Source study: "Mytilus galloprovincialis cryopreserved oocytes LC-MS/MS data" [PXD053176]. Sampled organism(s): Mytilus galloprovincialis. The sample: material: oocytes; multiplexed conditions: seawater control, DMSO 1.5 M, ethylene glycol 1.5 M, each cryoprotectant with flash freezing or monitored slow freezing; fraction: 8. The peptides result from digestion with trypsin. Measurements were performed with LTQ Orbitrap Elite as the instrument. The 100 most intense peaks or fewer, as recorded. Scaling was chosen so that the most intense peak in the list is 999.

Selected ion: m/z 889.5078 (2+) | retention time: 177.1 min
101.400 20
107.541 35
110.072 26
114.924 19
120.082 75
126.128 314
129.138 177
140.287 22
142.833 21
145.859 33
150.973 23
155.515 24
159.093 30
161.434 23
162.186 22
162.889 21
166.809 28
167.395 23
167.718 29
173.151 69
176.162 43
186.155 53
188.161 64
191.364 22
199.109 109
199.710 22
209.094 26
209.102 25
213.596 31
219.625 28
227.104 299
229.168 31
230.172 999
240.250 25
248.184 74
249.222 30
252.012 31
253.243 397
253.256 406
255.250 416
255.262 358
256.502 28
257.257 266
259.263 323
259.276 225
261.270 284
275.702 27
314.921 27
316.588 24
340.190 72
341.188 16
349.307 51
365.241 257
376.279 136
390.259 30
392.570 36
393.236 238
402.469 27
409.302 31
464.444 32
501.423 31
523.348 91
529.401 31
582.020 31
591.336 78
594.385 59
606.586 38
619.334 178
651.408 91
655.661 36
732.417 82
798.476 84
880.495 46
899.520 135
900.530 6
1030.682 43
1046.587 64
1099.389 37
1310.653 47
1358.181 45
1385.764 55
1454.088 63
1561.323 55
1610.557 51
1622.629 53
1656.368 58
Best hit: (tmt)-YPEIFTFGAFK(tmt)
Match probability: 99%
Modified residues: a TMT 6/10/11-plex tag on the N-terminus and a TMT 6/10/11-plex tag on K11
Calculated monoisotopic mass: 1776.9856 Da
Mass error: +8.7 ppm
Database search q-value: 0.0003
Fragment ions:
120.082,immonium F
126.128,reporter
129.138,reporter
230.172,tag ion
340.190,int(PEI)
365.241,a1
376.279,y1
393.236,b1
523.348,y2
591.336,a3
594.385,y3
619.334,b3
651.408,y4
732.417,b4
798.476,y5
880.495,parent-H2O++
899.520,y6
900.530,y6 M+1
1046.587,y7
1385.764,y10